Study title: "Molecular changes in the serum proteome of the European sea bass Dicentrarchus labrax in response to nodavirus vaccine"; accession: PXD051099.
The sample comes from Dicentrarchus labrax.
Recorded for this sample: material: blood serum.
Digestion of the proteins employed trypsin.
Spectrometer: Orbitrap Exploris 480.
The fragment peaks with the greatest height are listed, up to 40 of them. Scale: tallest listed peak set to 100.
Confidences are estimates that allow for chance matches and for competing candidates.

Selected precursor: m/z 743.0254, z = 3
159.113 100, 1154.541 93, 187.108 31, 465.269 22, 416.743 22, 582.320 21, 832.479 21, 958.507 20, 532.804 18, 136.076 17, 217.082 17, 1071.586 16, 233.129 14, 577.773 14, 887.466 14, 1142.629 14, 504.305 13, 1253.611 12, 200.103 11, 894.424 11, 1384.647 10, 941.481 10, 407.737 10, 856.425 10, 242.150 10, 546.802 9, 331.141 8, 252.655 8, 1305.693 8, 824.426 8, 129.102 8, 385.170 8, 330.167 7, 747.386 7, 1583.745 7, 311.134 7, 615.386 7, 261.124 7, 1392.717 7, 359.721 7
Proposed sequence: SVSELQAQMVPYTEEMKEK 90%
Calculated monoisotopic mass: 2226.0548 Da
Precursor mass error: -0.2 ppm
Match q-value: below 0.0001
From protein: Apolipoprotein A-IV (A0A8C4E2Y0)
Position in protein: 172-190
Measured neutral mass: 2226.054 Da
Residues the ladder does not order: S1-V2, S3-Q6, A7-Q8, P11-Y12, T13-K19
Peak identities: y1-H2O+ at 129.102; immonium Y at 136.076; a2+ at 159.113; b2+ at 187.108; int. QA at 200.103; int. SE at 217.082; int. PY-CO at 233.129; int. LQ at 242.150; int. PY at 261.124; int. SEL at 330.167; int. AQM at 331.141; b4-H2O+ at 385.170; y9++ at 577.773; y7+ at 894.424; y9+ at 1154.541; y10+ at 1253.611; y11+ at 1384.647; y13+ at 1583.745